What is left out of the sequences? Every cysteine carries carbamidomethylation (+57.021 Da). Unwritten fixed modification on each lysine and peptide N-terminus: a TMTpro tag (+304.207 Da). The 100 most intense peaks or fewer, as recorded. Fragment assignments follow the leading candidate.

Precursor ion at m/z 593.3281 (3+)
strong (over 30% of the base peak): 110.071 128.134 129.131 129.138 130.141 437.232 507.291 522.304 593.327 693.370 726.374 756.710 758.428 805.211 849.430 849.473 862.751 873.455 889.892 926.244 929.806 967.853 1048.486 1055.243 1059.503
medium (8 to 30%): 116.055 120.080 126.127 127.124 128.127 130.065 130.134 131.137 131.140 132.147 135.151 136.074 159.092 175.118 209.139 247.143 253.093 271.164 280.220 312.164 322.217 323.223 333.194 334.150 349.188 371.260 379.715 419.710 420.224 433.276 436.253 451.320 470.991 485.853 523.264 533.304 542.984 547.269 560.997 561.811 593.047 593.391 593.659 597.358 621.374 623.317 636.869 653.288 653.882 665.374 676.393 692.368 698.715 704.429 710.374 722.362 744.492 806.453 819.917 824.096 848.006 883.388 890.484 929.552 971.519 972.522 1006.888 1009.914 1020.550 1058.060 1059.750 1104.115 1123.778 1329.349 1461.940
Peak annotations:
110.07 immonium H
126.13 reporter
127.12 reporter
128.13 reporter
128.13 reporter
129.13 reporter
129.14 reporter
130.13 reporter
130.14 reporter
131.14 reporter
131.14 reporter
132.15 reporter
135.15 reporter
136.07 immonium Y
159.09 immonium W
175.12 y1
379.72 y6^2
436.25 b1
437.23 y7^2
507.29 b2
522.30 y4
593.33 precursor^3
593.66 precursor^3 iso1
621.37 y5
665.37 a3
693.37 b3
710.37 b9^2
758.43 y6
806.45 b4
873.46 y7
972.52 y8
1020.55 b6
Sequences that fit:
- MAWLVDHVYAIR - 99%
Formula: C77[13C]7H129N19[15N]2O19S; Mass error: -2.5 ppm; Explained intensity: 40%; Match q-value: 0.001; Observed mass: 1776.962 Da; Specificity: one end was not made by the enzyme; Order taken from the database: A10-I11

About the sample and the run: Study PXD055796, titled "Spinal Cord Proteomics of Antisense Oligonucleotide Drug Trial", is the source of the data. The material is from Homo sapiens. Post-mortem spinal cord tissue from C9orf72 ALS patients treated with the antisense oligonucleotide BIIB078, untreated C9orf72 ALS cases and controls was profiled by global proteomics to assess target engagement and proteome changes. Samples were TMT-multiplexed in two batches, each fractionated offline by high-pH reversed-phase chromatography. Experimental condition: run type: fraction series; material: spinal cord tissue; extract: high-pH reversed-phase peptide fraction; fraction: 28. enzyme=trypsin. The measurements used Orbitrap Astral as the mass spectrometer and HCD for fragmentation.